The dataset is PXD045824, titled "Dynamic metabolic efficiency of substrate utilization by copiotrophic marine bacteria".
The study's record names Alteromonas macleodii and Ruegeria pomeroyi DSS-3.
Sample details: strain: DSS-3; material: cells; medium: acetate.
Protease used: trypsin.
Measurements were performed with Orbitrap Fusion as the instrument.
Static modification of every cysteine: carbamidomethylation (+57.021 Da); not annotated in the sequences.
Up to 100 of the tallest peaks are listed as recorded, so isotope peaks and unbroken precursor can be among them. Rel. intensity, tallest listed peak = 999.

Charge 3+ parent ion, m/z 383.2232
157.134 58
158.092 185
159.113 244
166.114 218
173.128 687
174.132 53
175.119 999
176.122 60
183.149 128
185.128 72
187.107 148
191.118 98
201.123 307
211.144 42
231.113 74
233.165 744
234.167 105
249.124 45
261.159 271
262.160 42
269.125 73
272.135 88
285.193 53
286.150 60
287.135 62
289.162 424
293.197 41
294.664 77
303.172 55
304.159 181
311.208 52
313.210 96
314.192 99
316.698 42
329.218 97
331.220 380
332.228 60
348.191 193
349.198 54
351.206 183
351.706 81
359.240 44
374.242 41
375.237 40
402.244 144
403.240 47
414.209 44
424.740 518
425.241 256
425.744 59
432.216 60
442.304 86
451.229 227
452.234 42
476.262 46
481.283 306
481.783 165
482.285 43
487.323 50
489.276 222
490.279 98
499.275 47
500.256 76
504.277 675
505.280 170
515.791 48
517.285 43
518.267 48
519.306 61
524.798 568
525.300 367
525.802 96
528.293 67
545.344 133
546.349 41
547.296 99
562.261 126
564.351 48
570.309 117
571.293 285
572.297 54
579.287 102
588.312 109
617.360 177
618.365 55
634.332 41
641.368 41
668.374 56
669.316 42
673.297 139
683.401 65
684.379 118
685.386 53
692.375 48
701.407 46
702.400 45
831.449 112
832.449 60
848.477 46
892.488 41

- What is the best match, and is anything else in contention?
  #1 VSIFIAADRR (prob. 99%)

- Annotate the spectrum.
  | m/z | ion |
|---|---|
| 175.119 | y1 |
| 233.165 | internal IF-CO |
| 173.128 | internal SI-CO |
| 524.798 | y9^2+ |
| 424.740 | y7^2+ |
| 331.220 | y2 |
| 525.300 | y9^2+ M+1 |
| 201.123 | internal SI |
| 481.283 | y8^2+ |
| 571.293 | y5-NH3 |
| 261.159 | internal IF |
| 425.241 | y7^2+ M+1 |
| 159.113 | a2 |
| 166.114 | y2^2+ |
| 348.191 | internal SIF |
| 158.092 | y1-NH3 |
| 351.206 | y6^2+ |
| 481.783 | y8^2+ M+1 |
| 187.107 | b2 |
| 684.379 | y6-NH3 |
| 570.309 | y5-H2O |
| 831.449 | y7-NH3 |
| 234.167 | internal IF-CO M+1 |
| 314.192 | y2-NH3 |
| 313.210 | y2-H2O |
| 525.802 | y9^2+ M+2 |
| 272.135 | internal DR |
| 351.706 | y6^2+ M+1 |
| 294.664 | y5^2+ |
| 500.256 | y4-NH3 |
| 185.128 | internal IA |
| 286.150 | y5-NH3^2+ |
| 832.449 | y7-NH3 M+1 |
| 176.122 | y1 M+1 |
| 425.744 | y7^2+ M+2 |
| 157.134 | internal IA-CO |
| 572.297 | y5-NH3 M+1 |
| 349.198 | internal SIF M+1 |
| 685.386 | y6-NH3 M+1 |
| 174.132 | internal SI-CO M+1 |
| 515.791 | y9-H2O^2+ |
| 499.275 | y4-H2O |
| 701.407 | y6 |
| 848.477 | y7 |
| 414.209 | internal AADR |
| 517.285 | y4 |
| 482.285 | y8^2+ M+2 |
| 262.160 | internal IF M+1 |
| 374.242 | internal IFI |
Looks chimeric with: KTVLEQFER (3+, m/z 383.88): y2 304.159, b3 329.218, b4 442.304, y3 451.229, y4 579.287